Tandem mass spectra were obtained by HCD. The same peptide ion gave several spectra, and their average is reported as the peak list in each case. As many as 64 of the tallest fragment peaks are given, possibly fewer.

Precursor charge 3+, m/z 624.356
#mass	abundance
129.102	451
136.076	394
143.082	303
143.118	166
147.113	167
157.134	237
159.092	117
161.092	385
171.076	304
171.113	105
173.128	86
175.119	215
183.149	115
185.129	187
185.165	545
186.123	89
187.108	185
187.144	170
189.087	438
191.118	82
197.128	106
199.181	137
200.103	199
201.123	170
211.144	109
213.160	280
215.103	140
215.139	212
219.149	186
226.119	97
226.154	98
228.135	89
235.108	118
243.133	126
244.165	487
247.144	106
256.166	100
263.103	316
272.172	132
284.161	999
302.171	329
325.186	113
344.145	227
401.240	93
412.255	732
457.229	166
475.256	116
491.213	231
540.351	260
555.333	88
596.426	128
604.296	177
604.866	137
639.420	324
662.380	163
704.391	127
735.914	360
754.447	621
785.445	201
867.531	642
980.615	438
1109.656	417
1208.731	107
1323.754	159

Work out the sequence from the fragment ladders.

Charge 3+ and m/z 624.356 put the neutral mass of the precursor at 1870.046 Da.

y ions, from the C-terminus, starting at water plus a proton (19.018):
y1 147.113: +128.095 = K
y2 244.165: +97.052 = P
y4 412.255: +168.090 = possibly A + P
y5 540.351: +128.096 = K
y6 639.420: +99.069 = V
y7 754.447: +115.027 = D
y8 867.531: +113.084 = L/I
y9 980.615: +113.084 = L/I
y10 1109.656: +129.041 = E
y11 1208.731: +99.075 = V
y12 1323.754: +115.023 = D
How far from the last y ion to MH+? 547.30 = an unassigned stretch

b ions: N-terminus first, starting mass one proton (1.007):
b2 189.087: +188.080 = possibly G + M, or S + T
b3 302.171: +113.084 = L/I
b4 401.240: +99.069 = V

Joining the ladders at b 401.240 and y 1323.754: 147.07 = F

Combined: {188.080}LVFDVELLDVK{168.090}PK. These steps give only the mass of each gap. Each L may be isoleucine.

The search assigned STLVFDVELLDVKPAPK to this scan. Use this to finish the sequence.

- ST: calculated 188.080, observed 188.080
- PA: calculated 168.090, observed 168.090
Total: 1870.045 Da calculated, 1870.046 Da from the precursor.

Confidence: 99%
Ion assignments: b3-H2O = 284.161; y4 = 412.255; y8 = 867.531; y7 = 754.447; LV-CO internal = 185.165; y2 = 244.165; y1-H2O = 129.102; b2 = 189.087; y9 = 980.615; y10 = 1109.656; a2 = 161.092; y13^2 = 735.914; b3 = 302.171; y6 = 639.420; FD internal = 263.103; b2-H2O = 171.076; LV internal = 213.160; y5 = 540.351; FDVE internal = 491.213; DVE internal = 344.145; TL internal = 215.139; y14^2 = 785.445; VF-CO internal = 219.149; DV-CO internal = 187.108; TL-CO internal = 187.144; y1 = 147.113; DVEL internal = 457.229; y12^2 = 662.380; y12 = 1323.754; DV internal = 215.103; y11^2 = 604.866; EL internal = 243.133; FD-CO internal = 235.108; LVFD internal = 475.256; y11 = 1208.731; VF internal = 247.144; TL-H2O internal = 197.128; y2-H2O = 226.154; b4 = 401.240; y10^2 = 555.333